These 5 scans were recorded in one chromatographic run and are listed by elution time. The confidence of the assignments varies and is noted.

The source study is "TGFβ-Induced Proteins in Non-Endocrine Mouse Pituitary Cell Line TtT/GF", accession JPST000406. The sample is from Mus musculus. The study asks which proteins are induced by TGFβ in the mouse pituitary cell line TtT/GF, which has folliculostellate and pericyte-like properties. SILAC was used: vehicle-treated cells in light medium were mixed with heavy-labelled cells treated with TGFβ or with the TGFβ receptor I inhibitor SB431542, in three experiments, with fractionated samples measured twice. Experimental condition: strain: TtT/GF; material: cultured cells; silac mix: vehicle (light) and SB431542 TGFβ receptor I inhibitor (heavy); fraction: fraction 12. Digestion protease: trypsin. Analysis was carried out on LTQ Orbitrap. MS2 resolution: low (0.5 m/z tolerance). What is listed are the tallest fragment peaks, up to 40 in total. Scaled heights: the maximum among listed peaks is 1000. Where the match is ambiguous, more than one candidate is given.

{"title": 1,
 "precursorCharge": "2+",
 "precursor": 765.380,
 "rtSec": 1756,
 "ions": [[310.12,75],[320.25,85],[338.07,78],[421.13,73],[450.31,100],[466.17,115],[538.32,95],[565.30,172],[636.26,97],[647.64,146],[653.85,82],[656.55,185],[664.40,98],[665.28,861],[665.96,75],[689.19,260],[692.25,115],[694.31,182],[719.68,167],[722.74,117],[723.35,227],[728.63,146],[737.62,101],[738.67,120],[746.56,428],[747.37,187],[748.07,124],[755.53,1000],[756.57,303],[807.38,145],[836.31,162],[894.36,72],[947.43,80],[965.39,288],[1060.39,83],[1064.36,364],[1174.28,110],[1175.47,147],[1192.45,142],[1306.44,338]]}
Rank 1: SLHQVEISHC(cam)DAK(+6), firm
Chemical formula: C57[13C]6H102N20O22S
Assigned peaks:
* 310.12 = a3
* 320.25 = b3-H2O
* 338.07 = b3
* 466.17 = b4
* 565.30 = b5
* 636.26 = y5
* 653.85 = b11(2+)
* 665.28 = y11(2+)
* 694.31 = b6
* 723.35 = y6
* 807.38 = b7
* 836.31 = y7
* 894.36 = b8
* 947.43 = y8-H2O
* 965.39 = y8
* 1064.36 = y9
* 1175.47 = y10-NH3
* 1192.45 = y10
* 1306.44 = b11

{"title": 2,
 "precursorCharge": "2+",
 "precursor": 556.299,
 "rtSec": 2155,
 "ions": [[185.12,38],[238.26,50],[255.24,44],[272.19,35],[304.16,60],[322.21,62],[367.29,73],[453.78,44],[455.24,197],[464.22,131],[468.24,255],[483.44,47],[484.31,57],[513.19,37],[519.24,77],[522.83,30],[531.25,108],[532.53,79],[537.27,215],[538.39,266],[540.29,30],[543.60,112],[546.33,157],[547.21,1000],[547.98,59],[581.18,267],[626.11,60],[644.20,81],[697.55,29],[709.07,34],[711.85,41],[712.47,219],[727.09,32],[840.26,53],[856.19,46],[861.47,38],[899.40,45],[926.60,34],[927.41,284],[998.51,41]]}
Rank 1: IASQMITEGR(+6), firm
Chemical formula: C39[13C]6H80N14O16S
Assigned peaks:
* 185.12 = b2
* 238.26 = y2
* 272.19 = b3
* 367.29 = y3
* 455.24 = y8-H2O(2+)
* 464.22 = y8(2+)
* 468.24 = y4
* 513.19 = b5-H2O
* 531.25 = b5
* 547.21 = prec-H2O(2+)
* 581.18 = y5
* 644.20 = b6
* 712.47 = y6
* 927.41 = y8
* 998.51 = y9

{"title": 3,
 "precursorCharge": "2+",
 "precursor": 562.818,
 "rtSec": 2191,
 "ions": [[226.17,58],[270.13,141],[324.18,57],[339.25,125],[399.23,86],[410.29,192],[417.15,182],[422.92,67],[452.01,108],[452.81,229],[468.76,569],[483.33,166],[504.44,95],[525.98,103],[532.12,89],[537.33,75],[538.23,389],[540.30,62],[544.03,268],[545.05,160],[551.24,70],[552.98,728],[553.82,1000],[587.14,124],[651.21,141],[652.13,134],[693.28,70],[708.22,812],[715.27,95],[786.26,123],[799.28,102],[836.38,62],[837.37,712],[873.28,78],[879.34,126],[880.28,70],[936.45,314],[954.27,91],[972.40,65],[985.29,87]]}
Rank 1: STVEGIQASVK(+6), firm
Chemical formula: C41[13C]6H83N13O18
Assigned peaks:
* 270.13 = b3-H2O
* 339.25 = y3
* 399.23 = b4-H2O
* 410.29 = y4
* 417.15 = b4
* 468.76 = y9(2+)
* 538.23 = y5
* 553.82 = prec-H2O(2+)
* 587.14 = b6
* 651.21 = y6
* 708.22 = y7
* 715.27 = b7
* 786.26 = b8
* 837.37 = y8
* 873.28 = b9
* 936.45 = y9
* 954.27 = b10-H2O
* 972.40 = b10

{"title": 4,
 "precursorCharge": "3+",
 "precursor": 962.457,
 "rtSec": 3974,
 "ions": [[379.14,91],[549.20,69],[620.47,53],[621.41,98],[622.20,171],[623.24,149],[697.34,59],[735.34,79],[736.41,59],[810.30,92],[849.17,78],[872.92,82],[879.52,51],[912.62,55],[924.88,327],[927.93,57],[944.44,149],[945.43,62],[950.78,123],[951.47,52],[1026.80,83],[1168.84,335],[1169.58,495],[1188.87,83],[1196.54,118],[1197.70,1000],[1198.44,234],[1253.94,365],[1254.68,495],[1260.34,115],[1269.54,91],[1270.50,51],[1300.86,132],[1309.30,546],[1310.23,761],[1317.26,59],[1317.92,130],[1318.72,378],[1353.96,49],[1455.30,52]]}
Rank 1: IHQIGPGMVQQIQSVC(cam)MEC(cam)QGHGER(+6), good
Chemical formula: C111[13C]6H191N39O38S4
Assigned peaks:
* 379.14 = b3
* 549.20 = b5
* 924.88 = y24(3+)
* 1026.80 = y17(2+)
* 1168.84 = y20(2+)
* 1188.87 = y21-H2O(2+) or y21-NH3(2+)
* 1197.70 = y21(2+)
* 1253.94 = y22(2+)
* 1260.34 = b22(2+)
* 1269.54 = y10
* 1270.50 = y10 isotope
* 1309.30 = y23-H2O(2+)
* 1317.92 = y23(2+)

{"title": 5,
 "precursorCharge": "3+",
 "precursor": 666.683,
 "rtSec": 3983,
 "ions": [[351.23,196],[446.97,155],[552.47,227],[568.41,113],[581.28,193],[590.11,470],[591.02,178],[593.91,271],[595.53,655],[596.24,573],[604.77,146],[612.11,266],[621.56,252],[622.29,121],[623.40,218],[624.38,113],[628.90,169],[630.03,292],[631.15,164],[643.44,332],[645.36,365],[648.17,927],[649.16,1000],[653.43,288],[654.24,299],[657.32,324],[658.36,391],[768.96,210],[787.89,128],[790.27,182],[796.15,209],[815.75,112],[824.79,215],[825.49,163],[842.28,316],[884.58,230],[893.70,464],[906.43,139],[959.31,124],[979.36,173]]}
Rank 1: NVHINDNVLHSAFEVGAR(+6), fair
Assigned peaks:
* 351.23 = b3
* 596.24 = y11(2+)
* 622.29 = b11(2+)
* 628.90 = y17(3+)
* 653.43 = y12(2+)
* 790.27 = b7-NH3
* 796.15 = b14(2+)
* 824.79 = y15(2+)
* 825.49 = y8-NH3
* 842.28 = y8
* 906.43 = b8
* 979.36 = y9